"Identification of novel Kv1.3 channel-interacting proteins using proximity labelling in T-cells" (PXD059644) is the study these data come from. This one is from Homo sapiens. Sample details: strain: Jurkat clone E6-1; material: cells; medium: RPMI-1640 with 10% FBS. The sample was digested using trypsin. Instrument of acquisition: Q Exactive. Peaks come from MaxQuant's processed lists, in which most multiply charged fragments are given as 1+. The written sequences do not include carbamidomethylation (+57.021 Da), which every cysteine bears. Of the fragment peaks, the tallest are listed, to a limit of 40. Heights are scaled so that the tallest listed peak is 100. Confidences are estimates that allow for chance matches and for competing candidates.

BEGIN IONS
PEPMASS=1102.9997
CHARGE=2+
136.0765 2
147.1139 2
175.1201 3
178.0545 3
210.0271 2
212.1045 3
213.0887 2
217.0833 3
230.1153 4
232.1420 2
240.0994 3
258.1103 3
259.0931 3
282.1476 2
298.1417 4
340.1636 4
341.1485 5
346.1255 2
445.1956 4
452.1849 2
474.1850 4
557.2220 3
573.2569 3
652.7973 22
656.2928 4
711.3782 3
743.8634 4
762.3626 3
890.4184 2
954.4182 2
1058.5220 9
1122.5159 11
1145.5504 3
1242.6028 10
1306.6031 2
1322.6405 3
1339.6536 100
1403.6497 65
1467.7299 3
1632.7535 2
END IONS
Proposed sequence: VSEEQTQPPSPAGAGM(ox)STAMGR (toss-up, 50%); or VSEEQTQPPSPAGAGMSTAM(ox)GR (toss-up, 40%)
Taxon: Homo sapiens
Fragment annotation (top candidate): 1339.6536 is y15-CH4SO; 1403.6497 is y15; 1122.5159 is y12; 1242.6028 is y14-CH4SO; 656.2928 is b6-H2O; 298.1417 is b3-H2O; 474.1850 is internal-SEEQ; 445.1956 is b4; 762.3626 is y8-CH4SO; 175.1201 is y1; 1145.5504 is y13-CH4SO; 573.2569 is b5; 954.4182 is y10; 1306.6031 is y14; 232.1420 is y2; 282.1476 is internal-PPS; 890.4184 is y10-CH4SO; 1632.7535 is y17; 346.1255 is internal-SEE